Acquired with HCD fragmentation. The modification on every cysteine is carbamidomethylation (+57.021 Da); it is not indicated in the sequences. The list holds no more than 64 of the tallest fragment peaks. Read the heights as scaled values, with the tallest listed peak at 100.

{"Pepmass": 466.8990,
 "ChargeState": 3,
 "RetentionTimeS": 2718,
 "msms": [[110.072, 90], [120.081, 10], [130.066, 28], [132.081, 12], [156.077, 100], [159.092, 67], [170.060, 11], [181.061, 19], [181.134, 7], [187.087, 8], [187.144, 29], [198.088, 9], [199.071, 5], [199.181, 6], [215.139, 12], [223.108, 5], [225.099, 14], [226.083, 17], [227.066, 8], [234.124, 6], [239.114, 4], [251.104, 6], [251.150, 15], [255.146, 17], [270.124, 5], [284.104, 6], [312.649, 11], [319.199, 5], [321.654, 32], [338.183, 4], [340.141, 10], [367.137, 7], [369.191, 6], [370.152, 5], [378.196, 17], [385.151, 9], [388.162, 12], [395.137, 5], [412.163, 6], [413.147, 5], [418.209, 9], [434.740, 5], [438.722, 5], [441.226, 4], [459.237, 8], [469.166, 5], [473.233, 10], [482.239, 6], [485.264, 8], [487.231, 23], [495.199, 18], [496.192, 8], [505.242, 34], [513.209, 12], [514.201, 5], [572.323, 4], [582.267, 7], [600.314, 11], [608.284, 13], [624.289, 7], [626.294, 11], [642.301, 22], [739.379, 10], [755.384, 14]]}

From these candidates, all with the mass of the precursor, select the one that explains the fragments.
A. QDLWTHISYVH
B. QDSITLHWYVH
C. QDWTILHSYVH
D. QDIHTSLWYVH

(C)
b and y ions with a match: 6 for A, 3 for B, 10 for C and 3 for D.

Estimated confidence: 0.99
Labelled peaks: {"156.077": "y1", "110.072": "imm(H)", "159.092": "imm(W)", "505.242": "y4", "321.654": "y5²⁺", "187.144": "int TI-CO", "487.231": "y4-H2O", "642.301": "y5", "226.083": "b2-H2O", "378.196": "y6²⁺", "255.146": "y2", "251.150": "int LH", "755.384": "y6", "225.099": "int HS", "513.209": "b4-H2O", "388.162": "int HSY", "215.139": "int TI", "312.649": "y5-H2O²⁺", "626.294": "b5-H2O", "739.379": "b6-H2O", "418.209": "y3", "485.264": "y8²⁺", "227.066": "b2-NH3", "624.289": "y5-H2O", "482.239": "b8-H2O²⁺", "251.104": "int SY", "369.191": "y6-H2O²⁺", "412.163": "b3-H2O", "370.152": "int HSY-H2O", "438.722": "b7-H2O²⁺", "434.740": "y7²⁺", "413.147": "b3-NH3", "223.108": "int SY-CO", "338.183": "int LHS"}